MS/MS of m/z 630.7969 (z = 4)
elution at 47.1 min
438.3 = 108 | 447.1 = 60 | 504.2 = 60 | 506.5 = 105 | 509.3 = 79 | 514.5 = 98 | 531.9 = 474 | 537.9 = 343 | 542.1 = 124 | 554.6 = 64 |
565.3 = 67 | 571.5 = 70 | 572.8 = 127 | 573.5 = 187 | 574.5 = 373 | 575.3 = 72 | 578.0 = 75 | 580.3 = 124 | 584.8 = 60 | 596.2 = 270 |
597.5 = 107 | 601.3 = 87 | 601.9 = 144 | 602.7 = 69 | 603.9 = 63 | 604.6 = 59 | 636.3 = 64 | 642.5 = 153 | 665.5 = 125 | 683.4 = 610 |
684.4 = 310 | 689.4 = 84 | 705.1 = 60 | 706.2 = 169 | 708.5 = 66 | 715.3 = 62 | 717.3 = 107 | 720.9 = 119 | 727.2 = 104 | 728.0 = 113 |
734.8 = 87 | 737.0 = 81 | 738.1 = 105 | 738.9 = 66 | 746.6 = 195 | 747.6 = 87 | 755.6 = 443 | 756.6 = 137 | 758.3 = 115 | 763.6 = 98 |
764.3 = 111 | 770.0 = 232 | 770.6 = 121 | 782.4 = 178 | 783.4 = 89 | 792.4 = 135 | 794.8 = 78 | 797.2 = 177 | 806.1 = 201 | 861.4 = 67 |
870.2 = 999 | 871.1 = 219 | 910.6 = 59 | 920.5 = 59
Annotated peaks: 438.3 y3 | 509.3 y4 | 537.9 b14^3 | 596.2 y5 | 683.4 y6 | 684.4 y6 13C | 706.2 b12^2 | 755.6 b13^2 | 782.4 y7 | 783.4 y7 13C | 806.1 b14^2 | 870.2 b15^2
Top hit: DRMDKNASTFEDVTQVSSAYQK
ID confidence: 0.90
Modified residues: none | Formula: C105H166N30O40S | Mass error: -0.5 ppm | Cleavages seen: 8 of 21 | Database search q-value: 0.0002 | Protein's organism: Homo sapiens | Measured neutral mass: 2519.158 Da

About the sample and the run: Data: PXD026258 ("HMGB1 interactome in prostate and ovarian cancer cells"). Sampled organism(s): Homo sapiens. Experimental condition: material: cancer cells. Digested with trypsin. Recorded with CID fragmentation (instrument: LTQ Orbitrap Velos). Fragment m/z values are accurate only to about 0.5.